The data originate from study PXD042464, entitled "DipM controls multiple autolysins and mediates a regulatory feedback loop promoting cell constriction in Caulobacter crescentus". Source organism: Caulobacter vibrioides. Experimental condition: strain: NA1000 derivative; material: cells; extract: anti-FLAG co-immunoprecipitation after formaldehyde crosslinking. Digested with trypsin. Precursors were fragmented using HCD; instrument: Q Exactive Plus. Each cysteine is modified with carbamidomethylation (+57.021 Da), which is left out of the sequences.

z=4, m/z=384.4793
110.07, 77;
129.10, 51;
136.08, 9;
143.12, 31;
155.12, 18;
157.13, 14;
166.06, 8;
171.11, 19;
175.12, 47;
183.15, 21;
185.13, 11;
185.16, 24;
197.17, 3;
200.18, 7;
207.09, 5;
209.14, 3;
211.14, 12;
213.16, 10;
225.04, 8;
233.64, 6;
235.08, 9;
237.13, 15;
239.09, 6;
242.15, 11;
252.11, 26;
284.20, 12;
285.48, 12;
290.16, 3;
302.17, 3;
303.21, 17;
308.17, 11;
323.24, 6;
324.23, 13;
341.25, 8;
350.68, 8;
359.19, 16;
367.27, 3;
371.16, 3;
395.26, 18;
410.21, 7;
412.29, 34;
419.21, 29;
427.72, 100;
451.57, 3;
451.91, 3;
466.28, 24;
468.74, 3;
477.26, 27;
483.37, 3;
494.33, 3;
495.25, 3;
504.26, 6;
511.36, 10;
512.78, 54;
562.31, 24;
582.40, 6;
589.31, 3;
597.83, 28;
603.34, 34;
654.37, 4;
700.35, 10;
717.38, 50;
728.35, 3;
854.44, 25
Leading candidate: KVLAVAVHNHYKR
Estimated probability: 99%
Alternative assignments: n/a
Intensity explained: 85% | Backbone bonds with an ion: 11 of 12 | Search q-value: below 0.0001 | Protein match: ATP-dependent Clp protease ATP-binding subunit ClpX (clpX, B8GX14)
Fragment matches: 175.12: y1, 303.21: y2, 466.28: y3, 233.64: y3^2+, 603.34: y4, 302.17: y4^2+, 717.38: y5, 359.19: y5^2+, 854.44: y6, 427.72: y6^2+, 285.48: y6^3+, 477.26: y7^2+, 512.78: y8^2+, 562.31: y9^2+, 597.83: y10^2+, 654.37: y11^2+, 341.25: b3, 412.29: b4, 511.36: b5, 582.40: b6, 700.35: y5-NH3, 350.68: y5-NH3^2+, 419.21: y6-NH3^2+, 468.74: y7-NH3^2+, 504.26: y8-NH3^2+, 589.31: y10-NH3^2+, 211.14: b2-NH3, 323.24: b3-H2O, 324.23: b3-NH3, 395.26: b4-NH3, 494.33: b5-NH3, 200.18: a2, 483.37: a5, 143.12: int(AV-CO), 157.13: int(LA-CO), 171.11: int(AV), 185.13: int(LA), 185.16: int(VL-CO), 209.14: int(VH-CO), 213.16: int(VL), 237.13: int(VH), 242.15: int(AVA), 252.11: int(HN), 284.20: int(VLA), 308.17: int(AVH), 110.07: H immonium, 136.08: Y immonium